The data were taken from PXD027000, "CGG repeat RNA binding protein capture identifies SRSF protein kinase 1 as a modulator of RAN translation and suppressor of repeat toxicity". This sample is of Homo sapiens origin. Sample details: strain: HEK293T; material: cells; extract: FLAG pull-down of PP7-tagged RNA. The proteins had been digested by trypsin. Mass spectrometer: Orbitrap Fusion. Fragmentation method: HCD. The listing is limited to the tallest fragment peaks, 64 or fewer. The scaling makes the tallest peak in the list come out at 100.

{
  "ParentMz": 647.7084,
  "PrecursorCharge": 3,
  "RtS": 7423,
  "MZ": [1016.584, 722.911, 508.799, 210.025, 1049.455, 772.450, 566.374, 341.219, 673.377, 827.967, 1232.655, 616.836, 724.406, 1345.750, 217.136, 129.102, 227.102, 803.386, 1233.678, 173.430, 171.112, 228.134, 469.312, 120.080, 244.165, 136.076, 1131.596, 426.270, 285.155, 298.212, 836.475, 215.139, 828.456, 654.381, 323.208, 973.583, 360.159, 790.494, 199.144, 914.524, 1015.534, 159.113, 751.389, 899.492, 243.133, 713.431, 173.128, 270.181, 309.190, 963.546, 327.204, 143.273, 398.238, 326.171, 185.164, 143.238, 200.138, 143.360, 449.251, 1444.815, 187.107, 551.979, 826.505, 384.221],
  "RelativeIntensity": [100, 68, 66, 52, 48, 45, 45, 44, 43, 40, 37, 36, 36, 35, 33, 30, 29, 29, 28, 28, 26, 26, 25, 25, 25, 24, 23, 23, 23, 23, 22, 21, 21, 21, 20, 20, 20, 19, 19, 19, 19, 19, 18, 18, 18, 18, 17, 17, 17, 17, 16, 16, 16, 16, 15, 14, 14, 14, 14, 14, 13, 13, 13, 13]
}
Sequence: LGVQVVITDPEK(+8)LDQIR(+10)
Conf.: 99%
PTMs: a heavy SILAC label on K12 and a heavy SILAC label on R17; Molecular formula: C73[13C]12H147N17[15N]6O27; Mass error: -1.4 ppm; Share of listed intensity explained: 50%; Order not fixed by the main ion series: P10-E11, L13-D14, I16-R17
Interpreted peaks: {"y2": 298.21, "y3": 426.27, "y5": 654.38, "y6": 790.49, "y8": 1016.58, "y8++": 508.80, "y9": 1131.60, "y10": 1232.66, "y10++": 616.84, "y11": 1345.75, "y11++": 673.38, "y12": 1444.82, "y12++": 722.91, "y13++": 772.45, "y14++": 836.48, "y16++": 914.52, "b2": 171.11, "b3": 270.18, "b4": 398.24, "y14-NH3++": 827.97, "VV internal": 199.14, "VQ-CO internal": 200.14, "IT internal": 215.14, "PE internal": 227.10, "VQ internal": 228.13, "GVQ internal": 285.16, "VQV internal": 327.20}